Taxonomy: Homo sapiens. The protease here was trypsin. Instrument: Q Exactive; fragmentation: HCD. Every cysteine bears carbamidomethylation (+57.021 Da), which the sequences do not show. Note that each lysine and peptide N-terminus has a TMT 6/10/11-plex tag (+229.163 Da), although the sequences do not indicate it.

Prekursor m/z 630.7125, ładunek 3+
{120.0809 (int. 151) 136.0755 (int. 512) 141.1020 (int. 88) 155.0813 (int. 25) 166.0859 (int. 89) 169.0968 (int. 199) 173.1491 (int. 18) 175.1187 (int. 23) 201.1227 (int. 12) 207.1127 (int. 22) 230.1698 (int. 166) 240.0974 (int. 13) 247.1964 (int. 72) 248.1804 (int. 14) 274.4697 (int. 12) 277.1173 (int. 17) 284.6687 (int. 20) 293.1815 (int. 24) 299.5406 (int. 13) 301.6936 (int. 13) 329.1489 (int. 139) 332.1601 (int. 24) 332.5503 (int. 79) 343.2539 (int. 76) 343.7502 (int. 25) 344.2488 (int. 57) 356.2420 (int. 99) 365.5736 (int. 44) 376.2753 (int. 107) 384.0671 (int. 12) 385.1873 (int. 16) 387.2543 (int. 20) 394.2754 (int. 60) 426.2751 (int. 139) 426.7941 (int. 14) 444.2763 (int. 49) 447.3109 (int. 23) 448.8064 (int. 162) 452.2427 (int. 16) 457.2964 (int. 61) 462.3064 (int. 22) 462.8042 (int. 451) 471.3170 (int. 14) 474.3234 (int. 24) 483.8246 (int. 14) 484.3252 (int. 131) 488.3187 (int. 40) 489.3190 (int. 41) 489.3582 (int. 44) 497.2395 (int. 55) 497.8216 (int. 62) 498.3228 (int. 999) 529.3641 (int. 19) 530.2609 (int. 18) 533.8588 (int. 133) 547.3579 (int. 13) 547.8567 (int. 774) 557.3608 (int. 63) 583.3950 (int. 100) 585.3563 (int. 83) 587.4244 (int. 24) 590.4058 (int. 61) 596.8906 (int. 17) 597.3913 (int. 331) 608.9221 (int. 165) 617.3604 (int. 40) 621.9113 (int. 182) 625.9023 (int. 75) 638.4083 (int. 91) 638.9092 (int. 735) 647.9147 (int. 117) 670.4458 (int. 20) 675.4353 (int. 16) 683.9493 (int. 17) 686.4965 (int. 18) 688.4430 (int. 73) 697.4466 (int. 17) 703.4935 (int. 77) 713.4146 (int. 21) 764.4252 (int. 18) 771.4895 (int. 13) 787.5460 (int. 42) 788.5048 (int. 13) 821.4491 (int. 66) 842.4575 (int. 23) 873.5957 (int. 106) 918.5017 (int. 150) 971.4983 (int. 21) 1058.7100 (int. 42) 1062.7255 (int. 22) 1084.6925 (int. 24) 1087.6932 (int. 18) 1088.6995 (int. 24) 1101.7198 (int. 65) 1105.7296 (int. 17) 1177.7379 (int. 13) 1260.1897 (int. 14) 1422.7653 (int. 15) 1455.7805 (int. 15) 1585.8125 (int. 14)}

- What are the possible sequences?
  * KVTHAVVTVPAYF [99%]

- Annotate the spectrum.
  120.0809  imm. F
136.0755  imm. Y
141.1020  internal PA-CO
166.0859  y1
169.0968  internal PA
201.1227  internal VT
230.1698  cleaved tag
329.1489  y2
332.1601  internal PAY
343.7502  b2 2+
394.2754  b3 2+
462.8042  b4 2+
489.3190  b5-H2O 2+
497.2395  y4
498.3228  b5 2+
547.8567  b6 2+
587.4244  b1
597.3913  b7 2+
638.9092  b8-H2O 2+
647.9147  b8 2+
686.4965  b2
688.4430  b9-H2O 2+
697.4466  b9 2+
787.5460  b3

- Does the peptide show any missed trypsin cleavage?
  1, C-terminal to K1.

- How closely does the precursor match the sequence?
  We calculate m/z 630.7133, so the error is -1.3 ppm.